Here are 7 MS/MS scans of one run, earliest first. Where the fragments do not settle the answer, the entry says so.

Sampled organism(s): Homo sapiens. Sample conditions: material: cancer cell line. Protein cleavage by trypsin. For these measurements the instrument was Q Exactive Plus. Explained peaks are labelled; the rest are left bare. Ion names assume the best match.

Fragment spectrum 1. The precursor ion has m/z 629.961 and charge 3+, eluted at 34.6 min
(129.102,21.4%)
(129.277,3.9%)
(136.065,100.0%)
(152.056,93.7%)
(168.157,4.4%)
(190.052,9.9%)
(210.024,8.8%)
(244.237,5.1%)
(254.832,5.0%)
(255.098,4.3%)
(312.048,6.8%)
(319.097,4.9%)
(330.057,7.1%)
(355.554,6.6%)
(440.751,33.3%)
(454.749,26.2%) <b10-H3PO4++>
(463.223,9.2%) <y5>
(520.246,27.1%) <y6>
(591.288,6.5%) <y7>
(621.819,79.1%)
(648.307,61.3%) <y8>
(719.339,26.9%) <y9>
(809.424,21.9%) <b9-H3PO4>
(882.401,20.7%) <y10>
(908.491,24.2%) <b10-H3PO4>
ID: ARPVS[Phospho]SAASVYAGAGGSGSR
Confidence: very low
Could also be: ARPVSS[Phospho]AASVYAGAGGSGSR, very low; ARPVSSAAS[Phospho]VYAGAGGSGSR, very low
Too few site-determining ions to place the modification firmly.

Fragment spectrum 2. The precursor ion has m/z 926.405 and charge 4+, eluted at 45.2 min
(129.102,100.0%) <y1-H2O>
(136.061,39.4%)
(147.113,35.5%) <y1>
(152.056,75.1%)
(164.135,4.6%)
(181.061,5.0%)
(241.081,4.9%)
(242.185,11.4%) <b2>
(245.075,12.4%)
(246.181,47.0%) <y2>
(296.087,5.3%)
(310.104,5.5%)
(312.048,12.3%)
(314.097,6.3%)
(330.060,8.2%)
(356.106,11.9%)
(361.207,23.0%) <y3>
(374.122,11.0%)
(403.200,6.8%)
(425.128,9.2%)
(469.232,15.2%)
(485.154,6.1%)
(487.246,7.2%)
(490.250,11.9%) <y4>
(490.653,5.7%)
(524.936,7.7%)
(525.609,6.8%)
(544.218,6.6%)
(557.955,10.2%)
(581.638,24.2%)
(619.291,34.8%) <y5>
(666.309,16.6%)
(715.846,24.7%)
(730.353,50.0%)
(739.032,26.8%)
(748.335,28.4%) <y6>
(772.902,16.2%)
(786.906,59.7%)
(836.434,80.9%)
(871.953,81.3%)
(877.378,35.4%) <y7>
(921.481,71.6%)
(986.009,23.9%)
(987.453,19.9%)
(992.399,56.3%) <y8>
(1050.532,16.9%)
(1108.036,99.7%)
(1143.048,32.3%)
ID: LKC[Carbamidomethyl]GS[Phospho]GPVHISGQHLVAVEEDAESEDEEEEDVK with an M+1 precursor
Confidence: low
Could also be: LKC[Carbamidomethyl]GSGPVHIS[Phospho]GQHLVAVEEDAESEDEEEEDVK with an M+1 precursor, very low; LKC[Carbamidomethyl]GS[Phospho]GPVHISGQ[Deamidated]HLVAVEEDAESEDEEEEDVK, very low

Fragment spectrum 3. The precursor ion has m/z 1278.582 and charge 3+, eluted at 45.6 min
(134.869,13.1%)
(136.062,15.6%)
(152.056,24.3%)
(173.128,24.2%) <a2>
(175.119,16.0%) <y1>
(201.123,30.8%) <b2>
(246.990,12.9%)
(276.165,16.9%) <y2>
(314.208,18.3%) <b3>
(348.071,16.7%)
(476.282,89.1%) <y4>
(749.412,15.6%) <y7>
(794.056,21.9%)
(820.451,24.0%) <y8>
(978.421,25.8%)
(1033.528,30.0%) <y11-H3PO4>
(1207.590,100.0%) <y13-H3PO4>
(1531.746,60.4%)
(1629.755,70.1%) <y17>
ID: TVLC[Carbamidomethyl]GTC[Carbamidomethyl]GQPADKASASGSGAQVGGPISSGS[Phospho]SASSVTVTR with an M+1 precursor
Confidence: low
Could also be: TVLC[Carbamidomethyl]GTC[Carbamidomethyl]GQPADKASASGSGAQVGGPISSGSS[Phospho]ASSVTVTR with an M+1 precursor, very low; TVLC[Carbamidomethyl]GTC[Carbamidomethyl]GQPADKASASGSGAQVGGPISS[Phospho]GSSASSVTVTR with an M+1 precursor, very low
Too few site-determining ions to place the modification firmly.

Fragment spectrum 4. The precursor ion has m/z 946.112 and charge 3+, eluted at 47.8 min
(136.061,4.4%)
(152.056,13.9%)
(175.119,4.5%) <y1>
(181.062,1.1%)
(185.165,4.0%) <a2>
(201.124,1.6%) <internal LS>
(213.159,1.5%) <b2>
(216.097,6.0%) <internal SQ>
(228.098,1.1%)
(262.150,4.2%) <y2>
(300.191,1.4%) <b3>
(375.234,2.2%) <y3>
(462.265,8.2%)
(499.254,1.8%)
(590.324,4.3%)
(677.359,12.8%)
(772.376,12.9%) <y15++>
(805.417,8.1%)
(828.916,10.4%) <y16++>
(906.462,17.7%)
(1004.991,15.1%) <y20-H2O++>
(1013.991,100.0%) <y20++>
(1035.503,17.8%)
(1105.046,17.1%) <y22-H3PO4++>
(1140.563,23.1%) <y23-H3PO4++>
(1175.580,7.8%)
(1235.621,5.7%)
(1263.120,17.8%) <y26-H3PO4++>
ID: VLSSAAS[Phospho]LPGSELPSSRPEGSQGGELSR with an M+1 precursor
Confidence: fairly high

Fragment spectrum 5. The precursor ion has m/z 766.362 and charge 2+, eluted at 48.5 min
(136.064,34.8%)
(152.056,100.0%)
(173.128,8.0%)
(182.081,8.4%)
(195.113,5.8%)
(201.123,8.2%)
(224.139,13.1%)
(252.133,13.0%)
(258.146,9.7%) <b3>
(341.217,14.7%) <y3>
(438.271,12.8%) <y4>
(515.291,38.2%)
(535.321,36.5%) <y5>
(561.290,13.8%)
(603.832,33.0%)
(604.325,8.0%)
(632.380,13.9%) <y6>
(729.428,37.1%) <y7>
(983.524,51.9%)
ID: SGIETFS[Phospho]PPPPPPK with an M+1 precursor
Confidence: low
Could also be: SGIET[Phospho]FSPPPPPPK with an M+1 precursor, very low
Too few site-determining ions to place the modification firmly.

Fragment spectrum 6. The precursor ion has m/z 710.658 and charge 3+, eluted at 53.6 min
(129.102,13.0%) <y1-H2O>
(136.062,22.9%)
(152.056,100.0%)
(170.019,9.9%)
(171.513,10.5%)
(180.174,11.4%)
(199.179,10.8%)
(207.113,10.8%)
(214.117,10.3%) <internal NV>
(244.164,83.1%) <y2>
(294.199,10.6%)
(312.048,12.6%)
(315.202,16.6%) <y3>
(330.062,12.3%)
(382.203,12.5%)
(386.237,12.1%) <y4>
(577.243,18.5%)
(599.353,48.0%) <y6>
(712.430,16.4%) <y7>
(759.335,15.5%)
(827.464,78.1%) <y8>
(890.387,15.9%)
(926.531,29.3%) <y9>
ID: TGTC[Carbamidomethyl]RIS[Phospho]MSEVDLNVAAPK with an M+1 precursor
Confidence: very low
Could also be: TGTC[Carbamidomethyl]RISMS[Phospho]EVDLNVAAPK with an M+1 precursor, very low; TGT[Phospho]C[Carbamidomethyl]RISMSEVDLNVAAPK with an M+1 precursor, very low; T[Phospho]GTC[Carbamidomethyl]RISMSEVDLNVAAPK with an M+1 precursor, very low
Too few site-determining ions to place the modification firmly.

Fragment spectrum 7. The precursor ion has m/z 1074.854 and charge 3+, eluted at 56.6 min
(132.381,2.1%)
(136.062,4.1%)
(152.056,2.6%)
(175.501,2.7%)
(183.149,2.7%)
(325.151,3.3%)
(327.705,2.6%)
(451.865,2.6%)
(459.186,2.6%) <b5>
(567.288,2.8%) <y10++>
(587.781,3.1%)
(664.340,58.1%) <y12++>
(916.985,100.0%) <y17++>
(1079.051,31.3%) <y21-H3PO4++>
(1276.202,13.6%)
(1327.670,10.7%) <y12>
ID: AGSNEDPILAPSGT[Phospho]PPPTIPPDETFGGRVPR
Confidence: low
Could also be: AGSNEDPILAPS[Phospho]GTPPPTIPPDETFGGRVPR, very low
Too few site-determining ions to place the modification firmly.